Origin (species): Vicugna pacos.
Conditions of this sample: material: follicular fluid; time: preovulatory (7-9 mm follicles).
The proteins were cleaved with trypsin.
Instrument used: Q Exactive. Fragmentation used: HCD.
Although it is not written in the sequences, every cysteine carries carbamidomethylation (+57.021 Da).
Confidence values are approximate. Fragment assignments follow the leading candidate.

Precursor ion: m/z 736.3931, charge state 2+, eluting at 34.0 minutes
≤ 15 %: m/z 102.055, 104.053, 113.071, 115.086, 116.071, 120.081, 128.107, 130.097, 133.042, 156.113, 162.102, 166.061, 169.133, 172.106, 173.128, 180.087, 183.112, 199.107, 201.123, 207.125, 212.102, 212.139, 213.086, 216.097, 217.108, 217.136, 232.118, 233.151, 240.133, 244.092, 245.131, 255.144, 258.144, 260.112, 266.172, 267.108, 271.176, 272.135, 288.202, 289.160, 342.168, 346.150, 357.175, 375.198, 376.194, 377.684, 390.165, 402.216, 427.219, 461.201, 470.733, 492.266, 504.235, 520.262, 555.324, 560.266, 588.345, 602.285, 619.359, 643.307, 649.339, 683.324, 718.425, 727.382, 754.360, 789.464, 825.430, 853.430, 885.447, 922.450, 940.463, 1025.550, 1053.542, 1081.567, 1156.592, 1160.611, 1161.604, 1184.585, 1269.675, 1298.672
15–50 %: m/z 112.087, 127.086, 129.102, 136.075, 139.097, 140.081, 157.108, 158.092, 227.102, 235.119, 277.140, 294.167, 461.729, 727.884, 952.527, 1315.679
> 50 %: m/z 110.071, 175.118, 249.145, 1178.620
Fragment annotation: 175.12: y1 | 110.07: imm(H) | 1178.62: y10 | 157.11: y1-H2O | 277.14: b2-NH3 | 112.09: imm(R-NH3) | 235.12: internal HP | 136.08: imm(Y) | 158.09: y1-NH3 | 227.10: internal PE | 461.73: b8-H2O²⁺ | 952.53: y8 | 294.17: b2 | 727.88: p-NH3²⁺ | 1315.68: y11 | 271.18: y2-NH3 | 199.11: internal PE-CO | 377.68: b6²⁺ | 390.17: internal PEY | 266.17: a2 | 104.05: imm(M) | 1053.54: b9 | 217.14: internal LM-CO | 461.20: internal PEYA | 173.13: internal SL-CO | 940.46: b8 | 649.34: b11²⁺ | 520.26: b4 | 1025.55: a9 | 754.36: b6 | 201.12: internal SL | 922.45: b8-H2O | 1184.59: b10 | 470.73: b8²⁺ | 207.13: internal HP-CO | 1156.59: a10 | 789.46: y7 | 402.22: y3-NH3 | 1081.57: y9 | 288.20: y2 | 102.06: imm(E) | 245.13: internal LM | 619.36: y5 | 240.13: internal AVS-H2O | 718.43: y6 | 825.43: a7 | 427.22: b7²⁺ | 853.43: b7 | 560.27: internal PEYAV | 183.11: internal SL-H2O | 1161.60: y10-NH3 | 258.14: internal AVS | 1160.61: y10-H2O | 492.27: a4 | 727.38: p-H2O²⁺ | 683.32: b5
Sequences that fit:
1) RHPEYAVSLMLR (99%)
Modifications: none
Share of listed intensity explained: 68%
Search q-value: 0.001
Protein match: Albumin (ALB, A0A6I9IHM8)
Location: 360-371
Organism: Vicugna pacos